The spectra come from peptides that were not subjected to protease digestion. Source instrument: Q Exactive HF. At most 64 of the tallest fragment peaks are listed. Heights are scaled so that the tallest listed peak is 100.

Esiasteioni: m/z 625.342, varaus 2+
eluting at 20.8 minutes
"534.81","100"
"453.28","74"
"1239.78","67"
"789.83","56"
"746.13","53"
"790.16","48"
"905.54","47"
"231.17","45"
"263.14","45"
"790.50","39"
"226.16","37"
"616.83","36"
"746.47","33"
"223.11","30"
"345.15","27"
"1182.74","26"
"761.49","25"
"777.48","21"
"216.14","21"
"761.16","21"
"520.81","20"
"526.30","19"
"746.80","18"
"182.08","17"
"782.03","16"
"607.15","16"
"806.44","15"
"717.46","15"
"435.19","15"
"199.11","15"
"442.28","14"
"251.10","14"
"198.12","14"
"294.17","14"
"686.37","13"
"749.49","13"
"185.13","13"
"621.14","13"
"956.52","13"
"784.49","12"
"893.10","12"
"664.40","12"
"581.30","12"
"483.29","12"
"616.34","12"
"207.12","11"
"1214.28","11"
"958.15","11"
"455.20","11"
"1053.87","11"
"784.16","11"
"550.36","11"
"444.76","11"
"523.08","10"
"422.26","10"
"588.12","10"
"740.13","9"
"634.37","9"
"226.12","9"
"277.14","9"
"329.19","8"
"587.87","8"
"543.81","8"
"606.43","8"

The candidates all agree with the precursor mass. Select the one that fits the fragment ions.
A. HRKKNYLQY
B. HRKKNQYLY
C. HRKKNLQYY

C
b and y ions that find a matching peak: 7 for A, 7 for B and 11 for C.

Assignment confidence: firm, 99%
Interpreted peaks:
- y1, 182.08
- b2-NH3, 277.14
- b2, 294.17
- y2, 345.15
- b3, 422.26
- b7-NH3(2+), 444.76
- b7(2+), 453.28
- y3-H2O, 455.20
- b8-NH3(2+), 526.30
- b8(2+), 534.81
- b4, 550.36
- precursor-H2O(2+), 616.34
- precursor-NH3(2+), 616.83
- b5, 664.40
- a6, 749.49
- b6, 777.48
- b7, 905.54
- y7, 956.52